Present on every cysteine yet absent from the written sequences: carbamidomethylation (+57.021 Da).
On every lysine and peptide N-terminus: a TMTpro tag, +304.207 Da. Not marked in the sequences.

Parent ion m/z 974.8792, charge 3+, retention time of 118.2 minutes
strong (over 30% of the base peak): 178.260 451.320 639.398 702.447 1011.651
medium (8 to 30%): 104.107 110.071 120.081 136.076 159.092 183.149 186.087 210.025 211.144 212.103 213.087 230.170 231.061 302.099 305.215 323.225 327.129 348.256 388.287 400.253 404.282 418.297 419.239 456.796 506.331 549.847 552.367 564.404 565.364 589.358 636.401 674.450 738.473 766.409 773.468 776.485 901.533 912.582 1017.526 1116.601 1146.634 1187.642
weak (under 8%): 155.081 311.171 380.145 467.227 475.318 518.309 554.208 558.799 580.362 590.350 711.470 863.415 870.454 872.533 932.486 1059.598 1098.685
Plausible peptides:
1. VANLPLVSSTYDLVSSAYVSTK, probability 99%
Elemental formula: C120[13C]14H218N26[15N]4O41 | Calculated mass: 2921.6247 Da | Explained intensity: 39% | Source protein: Perilipin-2 (Plin2, P43883) | Residues: 16-37 | Organism: Mus musculus
Assigned peaks: 136.076 = Y immonium, 305.215 = cleaved tag, 380.145 = internal TYD, 404.282 = b1, 451.320 = y1, 475.318 = b2, 552.367 = y2, 589.358 = b3, 639.398 = y3, 674.450 = a4, 702.447 = b4, 738.473 = y4, 901.533 = y5, 912.582 = b6, 1011.651 = b7, 1059.598 = y7, 1098.685 = b8, 1146.634 = y8

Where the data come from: Sample origin: Mus musculus. Sample conditions: material: heart. Proteolysis was carried out with trypsin. The instrument in this experiment was Orbitrap Fusion Lumos; ions were fragmented by HCD.